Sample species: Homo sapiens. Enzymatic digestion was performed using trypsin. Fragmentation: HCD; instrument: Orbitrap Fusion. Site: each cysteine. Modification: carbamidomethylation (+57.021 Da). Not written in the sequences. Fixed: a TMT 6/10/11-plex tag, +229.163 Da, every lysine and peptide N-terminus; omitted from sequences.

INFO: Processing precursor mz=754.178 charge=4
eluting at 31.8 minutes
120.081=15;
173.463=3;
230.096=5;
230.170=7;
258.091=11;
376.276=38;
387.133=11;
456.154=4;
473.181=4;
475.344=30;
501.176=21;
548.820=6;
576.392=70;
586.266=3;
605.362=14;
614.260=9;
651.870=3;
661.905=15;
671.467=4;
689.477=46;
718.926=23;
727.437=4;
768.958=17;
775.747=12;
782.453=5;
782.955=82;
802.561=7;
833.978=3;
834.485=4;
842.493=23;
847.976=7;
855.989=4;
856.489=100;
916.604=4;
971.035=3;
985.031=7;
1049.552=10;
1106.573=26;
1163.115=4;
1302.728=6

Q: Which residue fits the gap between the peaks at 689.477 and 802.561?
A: A residue mass of 113.084, that of leucine or isoleucine (L/I), matches the observed gap of 113.084.

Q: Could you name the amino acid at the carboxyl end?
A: K = lysine.

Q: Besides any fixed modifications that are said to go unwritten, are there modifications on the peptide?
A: No, there is none to report.

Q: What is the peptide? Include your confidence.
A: LSQERPGVLLNQFPCENLLTVK
Conf.: confident

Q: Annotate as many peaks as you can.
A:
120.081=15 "immonium F";
173.463=3 "none";
230.096=5 "internal-PC-28";
230.170=7 "cleaved tag";
258.091=11 "internal-PC";
376.276=38 "y1";
387.133=11 "internal-PCE";
456.154=4 "none";
473.181=4 "none";
475.344=30 "y2";
501.176=21 "internal-PCEN";
548.820=6 "b8^2";
576.392=70 "y3";
586.266=3 "none";
605.362=14 "b9^2";
614.260=9 "internal-PCENL";
651.870=3 "y9^2";
661.905=15 "b10^2";
671.467=4 "y4-18";
689.477=46 "y4";
718.926=23 "b11^2";
727.437=4 "none";
768.958=17 "none";
775.747=12 "none";
782.453=5 "none";
782.955=82 "b12^2";
802.561=7 "y5";
833.978=3 "none";
834.485=4 "none";
842.493=23 "none";
847.976=7 "b13-17^2";
855.989=4 "none";
856.489=100 "b13^2";
916.604=4 "y6";
971.035=3 "none";
985.031=7 "b15^2";
1049.552=10 "b16^2";
1106.573=26 "b17^2";
1163.115=4 "b18^2";
1302.728=6 "y9"